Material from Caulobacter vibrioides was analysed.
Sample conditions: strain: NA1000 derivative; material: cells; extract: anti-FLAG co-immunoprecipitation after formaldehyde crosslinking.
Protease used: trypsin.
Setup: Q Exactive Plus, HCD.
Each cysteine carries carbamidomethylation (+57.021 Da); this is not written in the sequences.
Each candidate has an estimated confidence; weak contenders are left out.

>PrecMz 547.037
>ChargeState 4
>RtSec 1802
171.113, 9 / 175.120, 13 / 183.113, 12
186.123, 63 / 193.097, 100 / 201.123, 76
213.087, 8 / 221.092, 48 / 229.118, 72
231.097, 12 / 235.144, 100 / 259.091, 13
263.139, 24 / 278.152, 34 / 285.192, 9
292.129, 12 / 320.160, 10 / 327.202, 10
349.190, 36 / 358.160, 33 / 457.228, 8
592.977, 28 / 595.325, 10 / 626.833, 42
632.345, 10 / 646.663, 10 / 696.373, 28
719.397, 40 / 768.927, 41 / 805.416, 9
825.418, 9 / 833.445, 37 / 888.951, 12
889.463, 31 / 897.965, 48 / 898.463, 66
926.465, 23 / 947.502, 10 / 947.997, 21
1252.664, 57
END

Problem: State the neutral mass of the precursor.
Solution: 2184.119 Da, calculated as (m/z − 1.00728) × 4.

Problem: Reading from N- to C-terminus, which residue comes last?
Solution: Lysine, i.e. K.

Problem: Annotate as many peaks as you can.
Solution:
278.152: y2 +MK
349.190: y3 +A
595.325: y5 +FV
696.373: y6 +T
825.418: y7 +E
926.465: y8 +T
1252.664: y11 +PTK
626.833: y11^2
719.397: y13^2 +GK
768.927: y14^2 +V
833.445: y15^2 +E
897.965: y16^2 +E
947.502: y17^2 +V
292.129: b3 +AGY
889.463: y16-NH3^2
285.192: internal-VGK
320.160: internal-GYV
327.202: internal-KPT
358.160: internal-VEE
457.228: internal-VEEV
898.463: y16^2 M+1
947.997: y17^2 M+1

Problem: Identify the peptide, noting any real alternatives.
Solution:
1. AGYVEEVGKPTKTETFVAMK (very strong, 99%)

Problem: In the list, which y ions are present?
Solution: y2, y3, y5, y6, y7, y8, y11, y13, y14, y15, y16 and y17.